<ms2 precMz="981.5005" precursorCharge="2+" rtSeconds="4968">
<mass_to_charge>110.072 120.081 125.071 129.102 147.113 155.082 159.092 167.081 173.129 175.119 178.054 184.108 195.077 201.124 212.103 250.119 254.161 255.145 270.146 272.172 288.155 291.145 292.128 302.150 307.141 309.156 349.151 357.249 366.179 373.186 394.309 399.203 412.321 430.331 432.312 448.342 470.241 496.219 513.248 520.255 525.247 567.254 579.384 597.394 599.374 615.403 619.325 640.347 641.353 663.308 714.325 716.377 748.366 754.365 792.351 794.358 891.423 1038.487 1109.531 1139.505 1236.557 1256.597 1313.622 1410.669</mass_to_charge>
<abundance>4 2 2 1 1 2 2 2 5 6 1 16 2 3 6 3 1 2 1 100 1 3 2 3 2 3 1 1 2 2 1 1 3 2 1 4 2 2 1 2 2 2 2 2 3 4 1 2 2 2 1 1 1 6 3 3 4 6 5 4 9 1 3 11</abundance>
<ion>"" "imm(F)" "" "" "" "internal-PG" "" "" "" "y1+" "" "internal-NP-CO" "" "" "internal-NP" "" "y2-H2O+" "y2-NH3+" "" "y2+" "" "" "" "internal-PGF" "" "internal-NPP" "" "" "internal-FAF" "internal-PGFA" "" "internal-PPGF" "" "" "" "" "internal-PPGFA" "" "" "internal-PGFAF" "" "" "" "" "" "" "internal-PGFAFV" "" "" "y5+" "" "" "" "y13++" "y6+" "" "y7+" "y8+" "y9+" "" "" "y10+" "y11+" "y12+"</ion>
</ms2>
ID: IARNPPGFAFVEFEDPR (prob. 99%)
Chemical formula: C91H132N24O25 | Monoisotopic mass: 1960.9795 Da | Matched intensity: 68% | Bonds covered: 11 of 16 | Order not shown by the fragments: I1-N4, F13-D15

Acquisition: Sample species: Homo sapiens. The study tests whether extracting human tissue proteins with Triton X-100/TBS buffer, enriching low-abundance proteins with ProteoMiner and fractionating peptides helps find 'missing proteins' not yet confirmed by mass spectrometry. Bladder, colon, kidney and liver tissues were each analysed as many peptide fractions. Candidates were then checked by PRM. Sample conditions: material: colon tissue; method: LC-MS/MS, Q Exactive HF. Fragmentation type: HCD.